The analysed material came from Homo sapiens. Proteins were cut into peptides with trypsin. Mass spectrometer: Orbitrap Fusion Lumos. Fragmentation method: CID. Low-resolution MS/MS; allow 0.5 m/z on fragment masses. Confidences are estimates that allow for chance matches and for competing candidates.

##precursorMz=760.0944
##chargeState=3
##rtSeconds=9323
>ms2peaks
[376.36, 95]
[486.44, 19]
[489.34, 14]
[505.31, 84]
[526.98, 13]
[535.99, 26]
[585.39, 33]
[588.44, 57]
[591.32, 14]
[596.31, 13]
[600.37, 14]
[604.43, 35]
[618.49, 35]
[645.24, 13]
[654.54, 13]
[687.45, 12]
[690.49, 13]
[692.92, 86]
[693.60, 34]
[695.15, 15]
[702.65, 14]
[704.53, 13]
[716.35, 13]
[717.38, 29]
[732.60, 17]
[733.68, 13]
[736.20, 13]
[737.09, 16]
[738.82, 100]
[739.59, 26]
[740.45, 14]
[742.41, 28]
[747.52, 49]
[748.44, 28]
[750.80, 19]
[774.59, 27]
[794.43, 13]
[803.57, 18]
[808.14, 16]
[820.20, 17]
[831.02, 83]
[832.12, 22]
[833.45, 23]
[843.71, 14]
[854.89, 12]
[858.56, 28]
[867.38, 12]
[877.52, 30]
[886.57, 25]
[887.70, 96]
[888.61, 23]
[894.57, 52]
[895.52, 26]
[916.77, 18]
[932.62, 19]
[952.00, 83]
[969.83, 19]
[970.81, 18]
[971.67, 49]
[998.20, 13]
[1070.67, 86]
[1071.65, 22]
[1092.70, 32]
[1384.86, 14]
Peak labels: 887.70 -> b13++, 376.36 -> y1+, 692.92 -> b10++, 1070.67 -> b7+, 505.31 -> y2+, 831.02 -> b12++, 952.00 -> b14++, 894.57 -> y5+, 971.67 -> b6+, 747.52 -> y4+, 618.49 -> y3+, 585.39 -> b3+, 877.52 -> y5-NH3+, 748.44 -> y4+ isotope, 858.56 -> b5+, 535.99 -> b7++, 895.52 -> y5+ isotope, 1071.65 -> b7+ isotope, 1384.86 -> b10+, 654.54 -> y9++ or b4-H2O+, 526.98 -> b7-H2O++
Call: [TMT6plex]-ELISWLVGQEFELEK[TMT6plex], probability 0.99
Modifications: a TMT 6/10/11-plex tag on the N-terminus and a TMT 6/10/11-plex tag on K15 | Calculated mass: 2277.2662 Da | Share of listed intensity explained: 53% | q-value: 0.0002 | Protein match: Nesprin-2 (SYNE2, Q8WXH0) | Precursor neutral mass: 2277.261 Da | Residues whose order the peaks leave open: E1-I3, S4-W5, G8-E10